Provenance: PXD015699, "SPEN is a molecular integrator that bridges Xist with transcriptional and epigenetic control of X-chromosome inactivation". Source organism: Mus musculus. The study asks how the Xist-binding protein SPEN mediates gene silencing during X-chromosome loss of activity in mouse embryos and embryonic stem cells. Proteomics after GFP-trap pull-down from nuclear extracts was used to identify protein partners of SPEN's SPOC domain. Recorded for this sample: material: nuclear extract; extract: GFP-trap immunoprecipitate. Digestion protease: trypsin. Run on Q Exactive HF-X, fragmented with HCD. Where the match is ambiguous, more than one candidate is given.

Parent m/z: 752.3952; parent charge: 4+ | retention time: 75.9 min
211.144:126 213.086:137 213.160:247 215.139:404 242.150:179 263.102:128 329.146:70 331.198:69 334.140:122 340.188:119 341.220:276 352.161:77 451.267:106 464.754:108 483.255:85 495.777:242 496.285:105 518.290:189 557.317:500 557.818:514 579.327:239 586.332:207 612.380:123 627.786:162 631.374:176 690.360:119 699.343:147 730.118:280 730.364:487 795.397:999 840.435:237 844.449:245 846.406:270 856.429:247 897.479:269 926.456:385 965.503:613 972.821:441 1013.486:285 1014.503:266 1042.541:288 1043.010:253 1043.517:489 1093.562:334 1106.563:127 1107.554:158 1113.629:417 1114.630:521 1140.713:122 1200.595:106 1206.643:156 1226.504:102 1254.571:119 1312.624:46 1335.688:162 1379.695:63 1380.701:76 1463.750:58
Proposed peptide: VIQLTDKEQSNWTKEIQGISEQYLR
Confidence: 0.90
Lower-ranked matches: -
Backbone bonds with an ion: 9 of 24 | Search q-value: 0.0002 | From protein: 5'-3' exoribonuclease 1 (Xrn1, P97789) | Residues: 759-783 | Neutral mass: 3005.552 Da
Peak annotations:
| m/z | ion |
|---|---|
| 795.40 | y6 |
| 965.50 | y8 |
| 1093.56 | y9 |
| 341.22 | b3 |
| 213.16 | b2 |
| 579.33 | y4 |
| 1335.69 | y11 |
| 1206.64 | y10 |
| 690.36 | y5-18 |
| 451.27 | y3 |
| 483.26 | y8^2+ |